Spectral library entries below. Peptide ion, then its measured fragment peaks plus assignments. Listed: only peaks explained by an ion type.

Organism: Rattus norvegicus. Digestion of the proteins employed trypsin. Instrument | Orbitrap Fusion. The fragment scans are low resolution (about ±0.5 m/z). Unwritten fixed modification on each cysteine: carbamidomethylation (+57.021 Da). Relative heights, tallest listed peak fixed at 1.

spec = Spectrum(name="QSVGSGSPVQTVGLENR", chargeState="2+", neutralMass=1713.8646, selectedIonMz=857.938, peakList=[(157.15, 0.093, "y1-H2O"), (175.17, 0.175, "y1"), (188.19, 0.289, "a2"), (216.06, 0.375, "b2"), (289.20, 0.305, "y2"), (297.15, 0.280, "b3-H2O"), (315.23, 0.199, "b3"), (354.18, 0.179, "b4-H2O"), (418.15, 0.138, "y3"), (441.22, 0.167, "b5-H2O"), (585.23, 0.121, "b7-H2O"), (588.36, 0.661, "y5"), (589.29, 0.097, "y5 M+1"), (603.23, 0.115, "b7"), (687.50, 0.216, "y6"), (688.30, 0.092, "y6 M+1"), (788.47, 0.290, "y7"), (789.37, 0.131, "y7 M+1"), (899.46, 0.176, "y8-NH3 or a10"), (916.50, 0.510, "y8"), (917.52, 0.149, "y8 M+1"), (1015.55, 0.145, "y9"), (1112.69, 1.000, "y10"), (1113.77, 0.244, "y10 M+1"), (1199.67, 0.141, "y11"), (1200.63, 0.092, "y11 M+1"), (1256.68, 0.400, "y12"), (1257.82, 0.117, "y12 M+1"), (1400.66, 0.545, "y14"), (1401.81, 0.137, "y14 M+1")])
Assignment confidence: confident

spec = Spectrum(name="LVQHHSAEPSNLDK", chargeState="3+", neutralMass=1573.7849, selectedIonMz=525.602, peakList=[(129.18, 1.000, "y1-H2O"), (147.13, 0.737, "y1"), (185.15, 0.979, "a2"), (195.06, 0.505, "b2-H2O"), (213.12, 0.219, "b2"), (262.05, 0.260, "y2"), (375.44, 0.339, "y3"), (401.98, 0.159, "y7++"), (576.36, 0.186, "y5"), (617.97, 0.151, "y11++"), (673.25, 0.678, "y6"), (674.24, 0.164, "y6 M+1"), (960.43, 0.193, "y9"), (1097.53, 0.219, "y10")])
Assignment confidence: confident

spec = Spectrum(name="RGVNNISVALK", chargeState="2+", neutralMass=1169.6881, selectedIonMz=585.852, peakList=[(129.11, 0.982, "a1"), (147.12, 1.000, "y1"), (186.09, 0.085, "a2"), (197.15, 0.080, "b2-NH3"), (260.21, 0.323, "y2"), (331.25, 0.202, "y3"), (427.35, 0.140, "b4"), (524.32, 0.087, "b5-NH3"), (541.32, 0.453, "b5"), (542.25, 0.162, "b5 M+1"), (723.40, 0.473, "b7-H2O"), (724.31, 0.188, "b7-H2O M+1"), (741.39, 0.427, "b7"), (742.47, 0.133, "b7 M+1"), (840.52, 0.337, "b8"), (911.55, 0.712, "b9"), (912.52, 0.177, "b9 M+1"), (1024.56, 0.147, "b10"), (1025.60, 0.099, "b10 M+1")])
Assignment confidence: confident

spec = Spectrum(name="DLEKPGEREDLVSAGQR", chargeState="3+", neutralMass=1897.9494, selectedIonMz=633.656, peakList=[(157.11, 0.029, "y1-H2O"), (175.10, 0.138, "y1"), (201.13, 0.547, "a2"), (229.13, 0.165, "b2"), (358.22, 0.028, "b3"), (360.20, 0.027, "y3"), (423.31, 0.022, "y8++"), (431.24, 0.049, "y4"), (518.26, 0.121, "y5"), (519.34, 0.045, "y5 M+1"), (658.94, 0.078, "y12++"), (698.67, 0.132, "y13-H2O++ or y13-NH3++"), (707.39, 1.000, "y13++"), (730.47, 0.163, "y7"), (731.47, 0.037, "y7 M+1"), (771.53, 0.204, "y14++"), (827.15, 0.109, "y15-H2O++"), (836.20, 0.263, "y15++"), (845.51, 0.034, "y8"), (974.54, 0.048, "y9")])
Assignment confidence: confident